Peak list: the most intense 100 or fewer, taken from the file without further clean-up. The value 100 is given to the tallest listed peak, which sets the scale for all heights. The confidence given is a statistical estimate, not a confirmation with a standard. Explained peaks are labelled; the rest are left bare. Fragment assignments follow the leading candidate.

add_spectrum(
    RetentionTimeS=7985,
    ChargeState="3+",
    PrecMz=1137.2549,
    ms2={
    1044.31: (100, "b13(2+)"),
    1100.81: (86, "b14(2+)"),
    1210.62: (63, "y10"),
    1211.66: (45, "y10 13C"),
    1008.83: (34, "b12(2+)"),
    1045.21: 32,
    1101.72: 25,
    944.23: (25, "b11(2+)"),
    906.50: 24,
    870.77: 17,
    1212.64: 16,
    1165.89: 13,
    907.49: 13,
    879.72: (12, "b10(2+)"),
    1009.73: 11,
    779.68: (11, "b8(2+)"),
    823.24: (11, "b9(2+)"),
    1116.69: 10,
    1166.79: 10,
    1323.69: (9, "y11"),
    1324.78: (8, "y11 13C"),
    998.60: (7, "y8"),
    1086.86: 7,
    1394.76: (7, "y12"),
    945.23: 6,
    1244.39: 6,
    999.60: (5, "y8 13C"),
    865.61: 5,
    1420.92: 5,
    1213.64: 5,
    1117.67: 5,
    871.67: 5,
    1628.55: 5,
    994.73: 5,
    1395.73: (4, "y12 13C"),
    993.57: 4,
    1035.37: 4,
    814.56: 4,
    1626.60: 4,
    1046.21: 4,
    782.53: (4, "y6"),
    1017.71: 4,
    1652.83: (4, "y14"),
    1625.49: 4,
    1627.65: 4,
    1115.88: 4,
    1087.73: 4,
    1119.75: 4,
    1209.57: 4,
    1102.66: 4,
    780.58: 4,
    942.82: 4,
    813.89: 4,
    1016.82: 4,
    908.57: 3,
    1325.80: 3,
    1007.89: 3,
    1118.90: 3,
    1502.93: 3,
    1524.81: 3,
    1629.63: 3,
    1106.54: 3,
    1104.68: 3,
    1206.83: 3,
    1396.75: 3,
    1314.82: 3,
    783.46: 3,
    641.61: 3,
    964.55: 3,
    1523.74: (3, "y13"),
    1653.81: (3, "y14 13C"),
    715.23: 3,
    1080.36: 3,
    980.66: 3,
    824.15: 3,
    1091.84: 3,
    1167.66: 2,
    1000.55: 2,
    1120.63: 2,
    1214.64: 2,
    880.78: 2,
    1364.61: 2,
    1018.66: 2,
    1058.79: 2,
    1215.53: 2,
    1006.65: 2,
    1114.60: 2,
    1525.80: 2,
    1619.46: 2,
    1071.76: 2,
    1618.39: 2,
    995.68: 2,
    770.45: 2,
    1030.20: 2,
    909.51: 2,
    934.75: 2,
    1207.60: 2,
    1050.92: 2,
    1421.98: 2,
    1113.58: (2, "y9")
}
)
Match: [+304.2071]-GTK[+304.2071]QEEFESIEEALPDTDVLYMTR
Confidence: 99%
Modifications: a TMTpro tag on the N-terminus and a TMTpro tag on K3
Theoretical neutral mass: 3408.7256 Da
Explained intensity: 52%
Cleavages seen: 10 of 23
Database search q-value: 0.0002
Source protein: Multifunctional protein CAD (CAD, P27708)
Protein positions: 2123-2146
Species: Homo sapiens
Observed mass: 3408.743 Da
Order not shown by the fragments: G1-E8, T17-D18, V19-R24

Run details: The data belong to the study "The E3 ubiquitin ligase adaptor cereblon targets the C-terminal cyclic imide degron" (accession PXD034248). The analysed material came from Homo sapiens. Digestion: trypsin. The data were collected using CID fragmentation. The fragment scans are low resolution (about ±0.5 m/z).